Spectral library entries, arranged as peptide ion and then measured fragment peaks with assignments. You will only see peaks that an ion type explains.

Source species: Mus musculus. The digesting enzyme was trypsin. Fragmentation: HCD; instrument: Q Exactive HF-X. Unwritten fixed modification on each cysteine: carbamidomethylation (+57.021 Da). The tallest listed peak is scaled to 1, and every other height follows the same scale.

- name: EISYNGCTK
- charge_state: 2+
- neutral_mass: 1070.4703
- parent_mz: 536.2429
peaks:
129.102 0.11 = y1-H2O; 136.076 0.38 = imm(Y); 147.113 0.14 = y1; 215.139 1.00 = a2; 225.124 0.12 = b2-H2O;
243.134 0.13 = b2; 312.156 0.12 = b3-H2O; 465.211 0.34 = y4; 562.228 0.13 = y5-NH3; 579.256 0.58 = y5;
742.315 0.19 = y6; 829.351 0.78 = y7
Est. probability: 99%

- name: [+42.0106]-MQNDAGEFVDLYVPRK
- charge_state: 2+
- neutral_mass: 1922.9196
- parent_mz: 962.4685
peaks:
101.071 0.25 = imm(Q); 104.053 0.07 = imm(M); 120.082 0.10 = imm(F); 129.102 0.06 = y1-H2O; 136.076 0.09 = imm(Y);
146.064 0.13 = a1; 174.059 0.22 = b1; 243.110 0.14 = internal-QN; 254.159 0.06 = internal-PR; 302.117 0.33 = b2;
358.135 0.32 = internal-QND; 400.267 1.00 = y3; 416.158 0.09 = b3; 499.336 0.41 = y4; 514.160 0.09 = b4-NH3;
531.187 0.43 = b4; 585.196 0.10 = b5-NH3; 602.225 0.28 = b5; 659.247 0.16 = b6; 662.402 0.21 = y5;
697.375 0.09 = y12++; 771.253 0.05 = b7-NH3; 775.485 0.29 = y6; 788.288 0.24 = b7; 811.906 0.06 = y14++;
866.928 0.09 = y15-H2O++; 867.435 0.13 = y15-NH3++; 890.511 0.38 = y7; 953.960 0.11 = precursor-NH3++; 989.578 0.24 = y8;
1136.647 0.36 = y9; 1265.683 0.10 = y10; 1322.721 0.43 = y11; 1393.750 0.20 = y12; 1508.772 0.10 = y13
Est. probability: 99%

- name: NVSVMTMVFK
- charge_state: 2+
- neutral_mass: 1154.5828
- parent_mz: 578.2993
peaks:
104.053 0.18 = imm(M); 120.081 0.50 = imm(F); 129.103 0.58 = y1-H2O; 130.087 0.09 = y1-NH3; 147.113 0.18 = y1;
186.124 1.00 = a2; 214.119 0.24 = b2; 283.141 0.07 = b3-H2O; 294.182 0.09 = y2; 393.251 0.06 = y3;
524.288 0.05 = y4; 625.336 0.09 = y5; 756.380 0.13 = y6; 855.447 0.09 = y7; 942.481 0.50 = y8
Est. probability: 99%

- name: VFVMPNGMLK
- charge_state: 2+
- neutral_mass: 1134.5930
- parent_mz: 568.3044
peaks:
104.053 0.05 = imm(M); 120.081 1.00 = imm(F); 129.103 0.44 = y1-H2O; 130.087 0.03 = y1-NH3; 147.113 0.07 = y1;
219.150 0.25 = a2; 247.144 0.24 = b2; 260.197 0.03 = y2; 330.179 0.02 = y6++; 346.213 0.06 = b3;
400.169 0.02 = internal-MPNG; 562.302 0.02 = y5; 659.357 0.20 = y6; 790.396 0.11 = y7; 889.465 0.12 = y8;
1036.536 0.02 = y9
Est. probability: 99%